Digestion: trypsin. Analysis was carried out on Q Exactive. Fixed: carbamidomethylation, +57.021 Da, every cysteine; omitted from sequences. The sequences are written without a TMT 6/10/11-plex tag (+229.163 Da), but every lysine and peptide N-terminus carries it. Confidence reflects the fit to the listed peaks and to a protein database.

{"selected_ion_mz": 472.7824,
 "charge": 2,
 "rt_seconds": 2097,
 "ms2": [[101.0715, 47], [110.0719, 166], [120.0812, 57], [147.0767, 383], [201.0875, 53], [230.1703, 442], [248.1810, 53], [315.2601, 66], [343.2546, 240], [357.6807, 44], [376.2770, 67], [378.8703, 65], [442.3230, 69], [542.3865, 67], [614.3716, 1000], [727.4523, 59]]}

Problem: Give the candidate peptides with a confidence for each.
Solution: IVGDLAQ (confidence 0.85); or LVGDIAQ (confidence 0.10)

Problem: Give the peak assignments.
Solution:
614.3716: b4+
230.1703: whole tag
147.0767: y1+
343.2546: b1+
442.3230: b2+
315.2601: a1+
727.4523: b5+
201.0875: y2-NH3+
101.0715: Imm-Q

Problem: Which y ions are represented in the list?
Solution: y1.

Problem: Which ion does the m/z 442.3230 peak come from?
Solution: The ion at m/z 442.3230 is b2+, corresponding to the first 2 residues (IV), charge 1+.

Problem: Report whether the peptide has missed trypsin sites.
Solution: None were missed.

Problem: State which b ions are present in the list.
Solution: b1, b2, b4 and b5.